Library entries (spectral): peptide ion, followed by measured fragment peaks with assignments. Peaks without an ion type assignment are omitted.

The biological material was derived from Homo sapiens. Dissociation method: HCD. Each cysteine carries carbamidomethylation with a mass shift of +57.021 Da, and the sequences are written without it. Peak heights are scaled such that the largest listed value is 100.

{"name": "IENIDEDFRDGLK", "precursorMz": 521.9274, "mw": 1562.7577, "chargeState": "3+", "masses": [102.0554,120.0811,129.1025,130.0863,147.1130,159.1129,215.1394,243.1341,260.1967,317.2190,357.1772,368.2118,453.2265,490.2448,547.7621,567.2732,585.2971,588.3461,604.3044,652.8083,661.3248,716.8408,717.3318,725.8480,726.3521,735.4185,850.4396,979.4746,1076.4966,1094.5189], "heights": [34,82,55,38,55,6,100,49,7,21,20,27,7,7,42,17,35,6,26,7,71,37,29,30,32,23,18,20,6,58], "ann": ["immonium E","immonium F","y1-H2O","y1-NH3","y1","y3^2","a2","b2","y2","y3","b3","y6^2","b4-NH3","y8^2","y9^2","b5-H2O","b5","y5","y10^2","y11-NH3^2","y11^2","y12-H2O^2","y12-NH3^2","y12^2","y12^2 isotope","y6","y7","y8","y9-H2O","y9"]}
Assignment confidence: secure

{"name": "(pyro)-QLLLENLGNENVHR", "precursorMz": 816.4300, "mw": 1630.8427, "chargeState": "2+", "masses": [110.0716,175.1185,310.2117,312.1783,338.2073,357.1787,423.2953,451.2916,525.2874,807.4534,807.9145,825.3951,938.4835,1052.5189,1164.5332,1181.5659], "heights": [6,26,6,11,35,8,9,41,12,15,31,100,29,53,11,36], "ann": ["immonium H","y1","a3","y2","b3","int LEN","a4","b4","y4","b7","p-NH3^2","y7","y8","y9","y10-NH3","y10"]}
Assignment confidence: secure